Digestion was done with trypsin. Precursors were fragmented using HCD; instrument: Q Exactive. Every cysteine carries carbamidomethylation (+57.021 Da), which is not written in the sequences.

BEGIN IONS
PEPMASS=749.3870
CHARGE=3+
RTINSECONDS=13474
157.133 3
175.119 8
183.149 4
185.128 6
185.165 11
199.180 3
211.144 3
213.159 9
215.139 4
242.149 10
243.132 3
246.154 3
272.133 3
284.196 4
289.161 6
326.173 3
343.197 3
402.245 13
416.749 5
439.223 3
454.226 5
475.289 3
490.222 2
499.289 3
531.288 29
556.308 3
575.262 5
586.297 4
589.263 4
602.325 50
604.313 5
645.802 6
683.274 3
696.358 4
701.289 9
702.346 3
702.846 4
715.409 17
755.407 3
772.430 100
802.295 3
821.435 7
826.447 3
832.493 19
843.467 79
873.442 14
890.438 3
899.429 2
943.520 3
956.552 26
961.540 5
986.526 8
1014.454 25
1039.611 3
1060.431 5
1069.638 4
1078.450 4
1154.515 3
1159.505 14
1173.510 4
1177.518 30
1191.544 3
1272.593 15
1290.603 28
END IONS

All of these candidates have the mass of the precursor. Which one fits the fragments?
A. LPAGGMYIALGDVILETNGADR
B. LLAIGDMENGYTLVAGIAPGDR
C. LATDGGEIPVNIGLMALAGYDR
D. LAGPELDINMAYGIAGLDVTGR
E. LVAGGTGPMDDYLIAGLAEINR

It's E: LVAGGTGPMDDYLIAGLAEINR.

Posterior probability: 99%
Ion assignments:
175.119 → y1
289.161 → y2
402.245 → y3
531.288 → y4
602.325 → y5
715.409 → y6
772.430 → y7
843.467 → y8
956.552 → y9
1069.638 → y10
213.159 → b2
284.196 → b3
499.289 → b6
556.308 → b7
899.429 → b10
1014.454 → b11
1177.518 → b12
1290.603 → b13
272.133 → y2-17
755.407 → y7-17
826.447 → y8-17
1159.505 → b12-18
1272.593 → b13-18
185.165 → a2
157.133 → internal IA-28
185.128 → internal IA
215.139 → internal EI-28
242.149 → internal IAG
243.132 → internal EI